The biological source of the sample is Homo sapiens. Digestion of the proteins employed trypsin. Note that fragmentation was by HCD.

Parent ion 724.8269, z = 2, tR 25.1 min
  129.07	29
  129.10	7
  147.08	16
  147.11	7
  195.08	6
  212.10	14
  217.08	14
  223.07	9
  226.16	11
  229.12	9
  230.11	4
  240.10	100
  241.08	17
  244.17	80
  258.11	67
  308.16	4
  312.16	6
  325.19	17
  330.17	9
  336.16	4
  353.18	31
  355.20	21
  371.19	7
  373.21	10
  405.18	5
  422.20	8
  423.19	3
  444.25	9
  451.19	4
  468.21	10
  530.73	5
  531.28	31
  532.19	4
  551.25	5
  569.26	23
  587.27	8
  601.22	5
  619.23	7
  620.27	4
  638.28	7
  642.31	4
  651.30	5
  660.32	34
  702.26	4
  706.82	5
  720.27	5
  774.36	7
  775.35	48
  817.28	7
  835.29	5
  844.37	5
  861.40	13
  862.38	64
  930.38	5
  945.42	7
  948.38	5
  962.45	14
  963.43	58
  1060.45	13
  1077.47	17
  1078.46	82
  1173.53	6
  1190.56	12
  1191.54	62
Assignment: EQLDTSN[+0.9840]ESAEPK - 99%
Modified residues: deamidation on N7
Chemical formula: C58H93N15O28
Neutral mass: 1447.639 Da
Assigned peaks:
m/z 129.10: y1-H2O
m/z 147.11: y1
m/z 217.08: internal DT
m/z 226.16: y2-H2O
m/z 229.12: internal LD
m/z 230.11: a2
m/z 240.10: b2-H2O
m/z 241.08: b2-NH3
m/z 244.17: y2
m/z 258.11: b2
m/z 312.16: internal LDT-H2O
m/z 330.17: internal LDT
m/z 353.18: b3-H2O
m/z 355.20: y3-H2O
m/z 371.19: b3
m/z 373.21: y3
m/z 444.25: y4
m/z 468.21: b4-H2O
m/z 530.73: y10-H2O^2
m/z 531.28: y5
m/z 569.26: b5-H2O
m/z 587.27: b5
m/z 642.31: y6-H2O
m/z 651.30: y12-H2O^2
m/z 660.32: y6
m/z 775.35: y7
m/z 844.37: y8-H2O
m/z 862.38: y8
m/z 945.42: y9-H2O
m/z 963.43: y9
m/z 1060.45: y10-H2O
m/z 1078.46: y10
m/z 1173.53: y11-H2O
m/z 1191.54: y11